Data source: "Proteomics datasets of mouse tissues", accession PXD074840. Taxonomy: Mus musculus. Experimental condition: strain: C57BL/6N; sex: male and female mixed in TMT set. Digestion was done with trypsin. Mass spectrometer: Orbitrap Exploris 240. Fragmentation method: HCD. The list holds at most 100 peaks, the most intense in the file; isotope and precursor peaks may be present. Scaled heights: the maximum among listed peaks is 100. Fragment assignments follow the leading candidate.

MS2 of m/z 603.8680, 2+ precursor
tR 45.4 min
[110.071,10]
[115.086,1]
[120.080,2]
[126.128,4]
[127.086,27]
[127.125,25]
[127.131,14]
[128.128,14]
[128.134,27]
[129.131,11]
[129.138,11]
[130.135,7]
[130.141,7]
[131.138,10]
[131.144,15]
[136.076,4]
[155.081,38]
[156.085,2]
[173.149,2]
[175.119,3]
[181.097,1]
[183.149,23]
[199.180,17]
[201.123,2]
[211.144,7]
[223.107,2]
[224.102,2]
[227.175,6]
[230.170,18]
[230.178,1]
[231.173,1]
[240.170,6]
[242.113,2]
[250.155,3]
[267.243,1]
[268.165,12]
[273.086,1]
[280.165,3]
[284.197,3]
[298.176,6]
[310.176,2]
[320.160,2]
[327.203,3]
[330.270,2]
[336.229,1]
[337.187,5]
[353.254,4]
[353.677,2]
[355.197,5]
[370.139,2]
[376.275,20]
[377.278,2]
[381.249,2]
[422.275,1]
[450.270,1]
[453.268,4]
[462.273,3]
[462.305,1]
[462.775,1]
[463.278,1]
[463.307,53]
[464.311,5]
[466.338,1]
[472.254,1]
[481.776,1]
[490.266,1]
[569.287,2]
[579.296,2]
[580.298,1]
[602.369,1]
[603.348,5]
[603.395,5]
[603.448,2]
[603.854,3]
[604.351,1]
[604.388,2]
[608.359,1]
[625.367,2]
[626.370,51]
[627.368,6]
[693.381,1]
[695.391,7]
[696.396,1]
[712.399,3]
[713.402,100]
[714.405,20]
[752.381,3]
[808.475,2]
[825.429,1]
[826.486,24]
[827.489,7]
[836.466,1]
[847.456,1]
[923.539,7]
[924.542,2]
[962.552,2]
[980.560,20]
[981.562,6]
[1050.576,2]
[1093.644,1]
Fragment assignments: y1 +K[+229.1629] = 376.275; y2 +S = 463.307; y3 +Y = 626.370; y4 +S = 713.402; y5 +L = 826.486; y6 +P = 923.539; y6++ = 462.273; y7 +G = 980.560; y8 +L = 1093.644; b2 +IL = 227.175; b3 +G = 284.197; b4 +P = 381.249; y3-H2O = 608.359; y4-H2O = 695.391; y5-H2O = 808.475; y6-H2O++ = 453.268; y7-H2O = 962.552; y7-H2O++ = 481.776; a2 = 199.180; a4 = 353.254; int(GP-CO) = 127.086; int(GP) = 155.081; int(PL-CO) = 183.149; int(LS) = 201.123; int(PL) = 211.144; int(LGP) = 268.165; int(PLS-H2O) = 280.165; int(PLS) = 298.176; int(GPLS) = 355.197; Y immonium = 136.076; whole tag = 230.170; reporter ion = 126.128; reporter ion = 127.125; reporter ion = 127.131; reporter ion = 128.128; reporter ion = 128.134; reporter ion = 129.131; reporter ion = 129.138; reporter ion = 130.135; reporter ion = 130.141; reporter ion = 131.138; reporter ion = 131.144; int(GP) isotope = 156.085; whole tag isotope = 231.173; y1 isotope = 377.278; y6++ isotope = 462.775; y6++ 2nd isotope = 463.278; y2 isotope = 464.311; y3 isotope = 627.368; y4-H2O isotope = 696.396; y4 isotope = 714.405; y5 isotope = 827.489; y6 isotope = 924.542; y7 isotope = 981.562
Leading candidate: ILGPLSYSK[+229.1629]
Confidence: 0.99
Modified residues: a TMT 6/10/11-plex tag on K9
From protein: Lumican (Lum, P51885)